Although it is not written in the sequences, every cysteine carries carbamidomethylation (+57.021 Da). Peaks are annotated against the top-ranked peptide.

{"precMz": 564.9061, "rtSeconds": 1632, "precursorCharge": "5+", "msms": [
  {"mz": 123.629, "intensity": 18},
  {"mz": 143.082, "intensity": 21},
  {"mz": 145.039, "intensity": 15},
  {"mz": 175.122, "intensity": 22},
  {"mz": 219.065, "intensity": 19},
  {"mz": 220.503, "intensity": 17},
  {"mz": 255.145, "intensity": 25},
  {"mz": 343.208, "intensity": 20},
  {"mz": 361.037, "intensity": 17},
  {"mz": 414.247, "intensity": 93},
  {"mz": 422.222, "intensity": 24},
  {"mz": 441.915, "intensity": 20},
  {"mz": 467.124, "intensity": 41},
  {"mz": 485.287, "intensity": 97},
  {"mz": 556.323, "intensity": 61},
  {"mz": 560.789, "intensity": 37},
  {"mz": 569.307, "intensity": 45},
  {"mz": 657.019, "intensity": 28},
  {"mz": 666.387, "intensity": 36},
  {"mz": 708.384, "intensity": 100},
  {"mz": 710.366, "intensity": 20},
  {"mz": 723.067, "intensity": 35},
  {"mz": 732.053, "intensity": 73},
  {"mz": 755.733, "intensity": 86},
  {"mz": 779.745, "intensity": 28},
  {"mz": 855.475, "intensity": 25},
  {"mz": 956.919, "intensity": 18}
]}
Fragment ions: y1 +R at 175.12 | y3 +AP at 343.21 | y5 +AA at 485.29 | y6 +A at 556.32 | b3 +RKE at 414.25 | b7 at 855.48 | b10++ +PGQ at 569.31 | b13++ +PGQ at 710.37 | b19+++ at 657.02 | b21+++ +PG at 708.38 | b22+++ +A at 732.05 | b23+++ +A at 755.73 | y2-NH3 at 255.15 | b10-NH3++ at 560.79 | int. AA at 143.08
Peptide candidates: {"RKEDTPKPGQPGQAPRPAGPGAAAAAAPR": 0.90}
PTMs: none | Chemical formula: C120H198N42O37 | Error: +1.3 ppm | Explained intensity: 72% | Cleavages seen: 11 of 28 | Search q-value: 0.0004 | Taxon: Arabidopsis thaliana | Neutral mass: 2819.494 Da

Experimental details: This one is from Arabidopsis thaliana. The study asks how the Arabidopsis circadian clock keeps a near-24 h period across ambient temperatures, focusing on the clock repressors TOC1 and PRR5 and their temperature-dependent ubiquitination and degradation by the E3 ligase LKP2. The protease here was trypsin. Fragment spectra were generated by HCD and measured on Orbitrap Exploris 480.